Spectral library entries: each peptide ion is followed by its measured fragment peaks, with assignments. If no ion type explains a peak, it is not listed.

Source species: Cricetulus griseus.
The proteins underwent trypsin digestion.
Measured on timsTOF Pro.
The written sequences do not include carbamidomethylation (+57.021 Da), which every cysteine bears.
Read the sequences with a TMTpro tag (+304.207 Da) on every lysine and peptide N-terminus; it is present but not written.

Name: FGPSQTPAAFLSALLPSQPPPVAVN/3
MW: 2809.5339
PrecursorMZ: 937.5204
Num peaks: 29
120.08 28 immonium F
195.11 10 int(PP)
197.13 6 int(PV)
240.13 7 int(PAA)
391.23 8 int(PPPV)
462.27 6 int(PPPVA)
464.28 2 int(PPVAV)
500.29 3 int(PAAFL)
509.31 6 b2
561.34 12 int(PPPVAV)
596.34 13 y6
675.38 6 b4-H2O
693.39 61 b4
803.44 3 b5-H2O
821.45 17 b5
922.49 100 b6
1005.53 9 y10
1019.54 5 b7
1072.56 7 b8-H2O
1090.58 39 b8
1118.62 3 y11
1143.61 12 b9-H2O
1161.61 80 b9
1290.67 4 b10-H2O
1308.68 56 b10
1421.77 27 b11
1490.79 18 b12-H2O
1508.79 11 b12
1561.81 18 b13-H2O
Conf.: confident

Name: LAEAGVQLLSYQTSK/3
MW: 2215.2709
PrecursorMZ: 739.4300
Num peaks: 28
136.08 36 immonium Y
251.10 1 int(SY)
393.17 4 int(YQT)
418.30 5 b1
451.32 7 y1
489.34 8 b2
538.35 18 y2
590.38 2 a3
618.38 23 b3
621.38 3 y3-H2O
639.40 31 y3
671.40 1 b4-H2O
689.41 19 b4
728.42 4 b5-H2O
746.44 100 b5
749.44 2 y4-H2O
750.43 11 y4-NH3
767.46 20 y4
845.50 64 b6
912.51 2 y5-H2O
930.52 11 y5
945.57 3 a7
973.56 32 b7
999.53 3 y6-H2O
1017.56 15 y6
1086.65 22 b8
1130.64 3 y7
1199.73 1 b9
Conf.: confident

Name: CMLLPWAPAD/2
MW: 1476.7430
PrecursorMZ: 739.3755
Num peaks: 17
159.09 46 immonium W
205.08 7 y2
302.14 14 y3
355.18 5 int(PWA)
373.17 7 y4
465.24 12 b1
568.29 3 a2
596.28 24 b2
656.30 4 y6
681.37 10 a3
709.37 73 b3
794.46 11 a4
822.45 100 b4
919.51 2 b5
1077.58 6 a6
1105.57 3 b6
1176.62 4 b7
Conf.: confident

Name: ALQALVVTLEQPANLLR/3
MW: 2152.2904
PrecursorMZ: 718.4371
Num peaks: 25
157.11 5 y1-H2O
175.12 16 y1
376.25 9 b1
489.33 21 b2
498.30 2 y4-NH3
509.31 9 int(PANLL)
589.40 2 a3
617.40 44 b3
660.43 5 a4
666.39 8 y6-NH3
671.40 3 b4-NH3
683.42 51 y6
688.43 100 b4
773.52 3 a5
794.46 5 y7-NH3
801.51 57 b5
811.48 24 y7
900.58 13 b6
940.52 33 y8
1036.58 5 y9-NH3
1053.60 16 y9
1100.70 4 b8
1154.65 14 y10
1253.72 3 y11
1254.72 3 y11 iso1
Conf.: confident